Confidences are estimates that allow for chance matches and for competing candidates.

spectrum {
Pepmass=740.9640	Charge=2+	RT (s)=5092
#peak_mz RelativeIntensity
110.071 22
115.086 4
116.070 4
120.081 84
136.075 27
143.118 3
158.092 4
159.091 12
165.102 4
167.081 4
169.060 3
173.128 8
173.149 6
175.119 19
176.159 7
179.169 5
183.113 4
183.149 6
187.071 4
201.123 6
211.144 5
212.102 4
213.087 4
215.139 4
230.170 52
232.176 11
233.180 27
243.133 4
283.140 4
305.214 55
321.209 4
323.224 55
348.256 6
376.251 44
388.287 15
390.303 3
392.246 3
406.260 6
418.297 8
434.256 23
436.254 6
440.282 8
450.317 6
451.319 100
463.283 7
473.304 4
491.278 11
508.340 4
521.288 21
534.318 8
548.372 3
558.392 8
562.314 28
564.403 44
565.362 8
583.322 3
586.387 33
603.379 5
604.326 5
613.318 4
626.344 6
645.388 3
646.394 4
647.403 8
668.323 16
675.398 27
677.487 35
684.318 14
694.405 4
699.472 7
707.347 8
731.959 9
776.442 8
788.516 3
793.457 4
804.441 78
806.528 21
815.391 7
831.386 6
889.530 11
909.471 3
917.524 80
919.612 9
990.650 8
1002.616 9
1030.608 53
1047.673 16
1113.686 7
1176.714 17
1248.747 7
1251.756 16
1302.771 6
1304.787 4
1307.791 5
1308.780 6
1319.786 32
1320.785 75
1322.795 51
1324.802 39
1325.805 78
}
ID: (+304.21)-EQLELLK(+304.21)
Estimated probability: 0.99
Other contenders: none
Modified residues: a TMTpro tag on the N-terminus and a TMTpro tag on K7
Formula: C55[13C]14H119N11[15N]4O19
Intensity explained: 37%
Bond coverage: 6 of 6
Source protein: SUN domain-containing protein 3 (SUN3, Q8TAQ9)
Location: 104-110
Species: Homo sapiens
Precursor neutral mass: 1479.913 Da
Labelled peaks: 305.214 is tag ion; 406.260 is a1; 434.256 is b1; 451.319 is y1; 534.318 is a2; 562.314 is b2; 564.403 is y2; 647.403 is a3; 675.398 is b3; 677.487 is y3; 731.959 is precursor-18^2; 776.442 is a4; 788.516 is y4-18; 804.441 is b4; 806.528 is y4; 889.530 is a5; 917.524 is b5; 919.612 is y5; 1002.616 is a6; 1030.608 is b6; 1047.673 is y6

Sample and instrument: The sample originates from Homo sapiens. Digest: trypsin. How were the spectra acquired? On Orbitrap Exploris 480, using HCD.